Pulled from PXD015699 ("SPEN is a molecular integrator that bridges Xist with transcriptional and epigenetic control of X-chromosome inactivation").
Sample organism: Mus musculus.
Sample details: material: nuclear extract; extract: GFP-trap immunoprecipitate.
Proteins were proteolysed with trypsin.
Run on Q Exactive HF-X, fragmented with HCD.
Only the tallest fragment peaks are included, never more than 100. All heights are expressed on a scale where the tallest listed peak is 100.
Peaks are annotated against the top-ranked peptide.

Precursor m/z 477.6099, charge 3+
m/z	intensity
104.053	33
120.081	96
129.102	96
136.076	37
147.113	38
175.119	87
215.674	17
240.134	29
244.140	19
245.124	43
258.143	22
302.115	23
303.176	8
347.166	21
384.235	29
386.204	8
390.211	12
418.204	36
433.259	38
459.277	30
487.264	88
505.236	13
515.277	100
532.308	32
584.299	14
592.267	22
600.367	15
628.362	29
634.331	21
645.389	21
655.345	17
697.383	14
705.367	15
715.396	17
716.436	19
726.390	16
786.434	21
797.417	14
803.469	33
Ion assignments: [(147.113, "y1"), (532.308, "y4"), (645.389, "y5"), (716.436, "y6"), (803.469, "y7"), (384.235, "b4"), (515.277, "b5"), (258.143, "b5^2"), (628.362, "b6"), (715.396, "b7"), (786.434, "b8"), (129.102, "y1-18"), (697.383, "b7-18"), (600.367, "a6"), (386.204, "int(EKQ)"), (104.053, "imm(M)")]
Candidate: GRAVMISAIEKQK, probability 0.99
PTMs: none
Calculated monoisotopic mass: 1429.8075 Da
Mass error: +0.2 ppm
Share of listed intensity explained: 42%
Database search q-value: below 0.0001
Organism: Mus musculus
Precursor neutral mass: 1429.808 Da
Order not fixed by the main ion series: G1-V4, E10-Q12
Looks chimeric with: KEPAASAAAFPSQR (3+, m/z 477.58): y1 175.119, y2 303.176, y3 390.211, y4 487.264, y5 634.331, b7 655.345, y6 705.367, b9 797.417